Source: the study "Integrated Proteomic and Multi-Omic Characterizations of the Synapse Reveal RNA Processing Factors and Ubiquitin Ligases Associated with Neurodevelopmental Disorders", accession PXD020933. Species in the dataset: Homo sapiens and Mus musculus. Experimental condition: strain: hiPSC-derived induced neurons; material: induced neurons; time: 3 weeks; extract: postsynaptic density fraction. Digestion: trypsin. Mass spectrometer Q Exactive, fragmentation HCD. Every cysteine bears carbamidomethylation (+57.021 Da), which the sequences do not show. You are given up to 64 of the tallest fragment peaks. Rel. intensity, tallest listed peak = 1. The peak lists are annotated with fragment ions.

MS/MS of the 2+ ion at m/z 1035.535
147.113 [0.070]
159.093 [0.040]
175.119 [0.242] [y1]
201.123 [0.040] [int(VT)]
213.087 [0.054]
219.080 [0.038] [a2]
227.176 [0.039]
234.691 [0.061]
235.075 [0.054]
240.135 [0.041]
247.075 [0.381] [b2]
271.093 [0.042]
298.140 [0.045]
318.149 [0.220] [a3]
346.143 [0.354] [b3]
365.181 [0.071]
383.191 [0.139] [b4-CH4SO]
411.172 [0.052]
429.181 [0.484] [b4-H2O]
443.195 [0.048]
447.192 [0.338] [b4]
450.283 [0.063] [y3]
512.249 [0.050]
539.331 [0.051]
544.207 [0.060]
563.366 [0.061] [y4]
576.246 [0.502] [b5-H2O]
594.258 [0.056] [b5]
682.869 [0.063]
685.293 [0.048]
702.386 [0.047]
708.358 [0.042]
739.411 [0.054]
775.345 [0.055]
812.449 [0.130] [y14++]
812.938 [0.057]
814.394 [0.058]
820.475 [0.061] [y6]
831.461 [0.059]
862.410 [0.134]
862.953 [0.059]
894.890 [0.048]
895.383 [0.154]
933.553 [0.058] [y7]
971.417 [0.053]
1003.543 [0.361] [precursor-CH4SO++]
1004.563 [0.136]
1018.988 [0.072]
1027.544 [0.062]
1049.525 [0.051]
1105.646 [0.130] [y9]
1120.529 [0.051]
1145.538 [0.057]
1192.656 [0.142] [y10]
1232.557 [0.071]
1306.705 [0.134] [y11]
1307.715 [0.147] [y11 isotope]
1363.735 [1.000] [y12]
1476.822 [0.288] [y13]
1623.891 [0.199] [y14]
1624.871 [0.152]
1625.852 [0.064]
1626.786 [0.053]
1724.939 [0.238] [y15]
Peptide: [+27.9949]-M[+15.9949]AVTFIGNSTAIQELFKR
Estimated confidence: 90%
Also possible: -
Calculated mass: 2069.0616 Da; Intensity explained: 70%; Cleavages seen: 13 of 17; Protein's organism: Homo sapiens; Neutral mass: 2069.055 Da; Residues whose order the peaks leave open: M1-A2, T10-A11, Q13-E14, F16-K17